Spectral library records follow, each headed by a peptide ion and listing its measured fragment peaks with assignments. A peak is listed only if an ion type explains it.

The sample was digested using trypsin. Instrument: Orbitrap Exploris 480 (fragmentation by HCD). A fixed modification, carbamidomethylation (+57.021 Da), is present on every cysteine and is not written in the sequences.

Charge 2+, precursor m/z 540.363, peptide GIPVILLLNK
• 129.102 → 471 (y1-H2O+),
• 130.085 → 149 (y1-NH3+),
• 143.118 → 600 (a2+),
• 147.113 → 362 (y1+),
• 171.113 → 328 (b2+),
• 261.157 → 201 (y2+),
• 374.241 → 92 (y3+),
• 455.310 → 999 (y8++),
• 487.325 → 175 (y4+),
• 600.408 → 317 (y5+),
• 713.491 → 886 (y6+),
• 812.558 → 248 (y7+),
• 909.615 → 391 (y8+)
Confidence: high

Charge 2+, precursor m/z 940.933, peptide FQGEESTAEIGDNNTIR
• 120.081 → 581 (imm. F),
• 175.119 → 164 (y1+),
• 186.089 → 36 (internal-QG),
• 187.071 → 61 (internal-GE),
• 248.140 → 39 (a2+),
• 259.109 → 147 (b2-NH3+),
• 276.134 → 512 (b2+),
• 288.202 → 47 (y2+),
• 298.104 → 48 (internal-GEE-H2O),
• 315.130 → 46 (internal-QGE),
• 316.115 → 67 (internal-GEE),
• 333.155 → 143 (b3+),
• 389.249 → 44 (y3+),
• 434.202 → 56 (a4+),
• 445.174 → 54 (b4-NH3+),
• 462.198 → 126 (b4+),
• 503.297 → 41 (y4+),
• 591.242 → 80 (b5+),
• 617.336 → 233 (y5+),
• 678.266 → 47 (b6+),
• 732.363 → 107 (y6+),
• 761.313 → 41 (b7-H2O+),
• 772.360 → 40 (y7-NH3+),
• 789.384 → 999 (y7+),
• 832.339 → 55 (b8-H2O+),
• 858.398 → 52 (y16-H2O++),
• 867.407 → 38 (y16++),
• 902.468 → 558 (y8+),
• 931.926 → 59 (precursor-H2O++),
• 961.393 → 46 (b9-H2O+),
• 979.403 → 89 (b9+),
• 1013.498 → 38 (y9-H2O+),
• 1031.512 → 521 (y9+),
• 1092.486 → 50 (b10+),
• 1102.549 → 513 (y10+),
• 1203.596 → 346 (y11+),
• 1290.628 → 521 (y12+),
• 1401.666 → 48 (y13-H2O+),
• 1419.673 → 332 (y13+),
• 1548.708 → 87 (y14+),
• 1587.736 → 45 (y15-H2O+),
• 1588.713 → 46 (y15-NH3+),
• 1605.737 → 608 (y15+)
Confidence: high

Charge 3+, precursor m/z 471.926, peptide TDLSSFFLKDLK
• 120.081 → 768 (imm. F),
• 129.102 → 859 (y1-H2O+),
• 130.086 → 202 (y1-NH3+),
• 147.113 → 599 (y1+),
• 189.087 → 640 (a2+),
• 217.081 → 816 (b2+),
• 242.187 → 178 (y2-H2O+),
• 260.196 → 999 (y2+),
• 375.225 → 151 (y3+),
• 455.772 → 192 (y7++),
• 499.291 → 214 (y8++),
• 503.319 → 211 (y4+),
• 542.805 → 540 (y9++),
• 599.348 → 313 (y10++),
• 616.400 → 303 (y5+),
• 656.861 → 147 (y11++),
• 763.471 → 463 (y6+),
• 910.535 → 246 (y7+),
• 997.562 → 292 (y8+),
• 1084.602 → 328 (y9+)
Confidence: high